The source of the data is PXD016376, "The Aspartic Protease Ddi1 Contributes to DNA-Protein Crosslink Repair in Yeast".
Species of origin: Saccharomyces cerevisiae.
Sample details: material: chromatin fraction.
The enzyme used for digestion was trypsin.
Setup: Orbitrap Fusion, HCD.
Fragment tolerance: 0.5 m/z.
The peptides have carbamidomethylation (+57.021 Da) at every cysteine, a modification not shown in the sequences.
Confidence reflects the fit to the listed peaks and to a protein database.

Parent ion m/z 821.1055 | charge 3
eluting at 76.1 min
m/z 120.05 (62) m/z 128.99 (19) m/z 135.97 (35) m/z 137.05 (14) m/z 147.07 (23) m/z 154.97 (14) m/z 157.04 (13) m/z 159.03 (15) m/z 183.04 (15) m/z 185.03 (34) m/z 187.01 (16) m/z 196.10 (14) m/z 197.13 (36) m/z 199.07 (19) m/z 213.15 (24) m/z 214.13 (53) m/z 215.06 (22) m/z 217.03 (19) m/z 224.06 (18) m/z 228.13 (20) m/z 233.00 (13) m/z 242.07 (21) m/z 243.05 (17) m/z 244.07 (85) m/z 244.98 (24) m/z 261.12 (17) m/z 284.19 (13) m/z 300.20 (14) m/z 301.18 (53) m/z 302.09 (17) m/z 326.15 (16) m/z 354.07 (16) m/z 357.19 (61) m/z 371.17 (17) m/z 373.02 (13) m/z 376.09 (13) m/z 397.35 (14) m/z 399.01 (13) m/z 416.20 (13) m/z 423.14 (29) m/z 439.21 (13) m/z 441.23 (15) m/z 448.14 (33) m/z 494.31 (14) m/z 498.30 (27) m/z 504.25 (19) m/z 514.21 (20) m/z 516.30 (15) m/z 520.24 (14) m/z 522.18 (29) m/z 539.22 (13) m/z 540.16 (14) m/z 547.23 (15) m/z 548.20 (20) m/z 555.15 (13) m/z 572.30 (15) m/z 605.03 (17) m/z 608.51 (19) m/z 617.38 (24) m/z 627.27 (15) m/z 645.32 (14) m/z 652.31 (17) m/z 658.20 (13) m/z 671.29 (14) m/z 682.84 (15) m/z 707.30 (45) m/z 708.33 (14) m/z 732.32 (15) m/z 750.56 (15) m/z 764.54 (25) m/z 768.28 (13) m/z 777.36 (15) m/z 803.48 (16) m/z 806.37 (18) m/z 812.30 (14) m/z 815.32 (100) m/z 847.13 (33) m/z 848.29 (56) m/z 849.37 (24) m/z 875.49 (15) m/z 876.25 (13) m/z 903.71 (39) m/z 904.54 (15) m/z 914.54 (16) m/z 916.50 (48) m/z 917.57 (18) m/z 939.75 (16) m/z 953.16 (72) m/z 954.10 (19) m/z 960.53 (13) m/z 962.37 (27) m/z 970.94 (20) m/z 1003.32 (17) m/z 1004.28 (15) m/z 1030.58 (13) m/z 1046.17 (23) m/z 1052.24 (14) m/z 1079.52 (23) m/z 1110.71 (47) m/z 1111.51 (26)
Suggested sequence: QIESVVLSFLEHYPSDLFPIK 0.99
Modified residues: none; Precursor error: +0.2 ppm; Explained intensity: 33%; Cleavages seen: 13 of 20; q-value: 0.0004; Source protein: ATP-dependent rRNA helicase SPB4 (SPB4, P25808); Location: 98-118; Taxon: Saccharomyces cerevisiae; Neutral mass: 2460.295 Da; Order not fixed by the main ion series: Q1-I2, S4-V5, F9-H12, P14-S15, P19-I20
Matched peaks: 815.32 -> p-H2O+++; 953.16 -> y_16++; 120.05 -> imm F; 357.19 -> y_3+; 214.13 -> a_2+; 916.50 -> y_8+; 1110.71 -> y_19++; 903.71 -> y_15++; 135.97 -> imm Y; 847.13 -> y_14++; 617.38 -> y_5+; 147.07 -> y_1+; 1046.17 -> y_18++; 1079.52 -> y_9+; 242.07 -> b_2+; 504.25 -> y_4+; 917.57 -> y_8+ M+1; 371.17 -> b_3+; 803.48 -> y_13++; 732.32 -> y_6+; 441.23 -> b_4-NH3+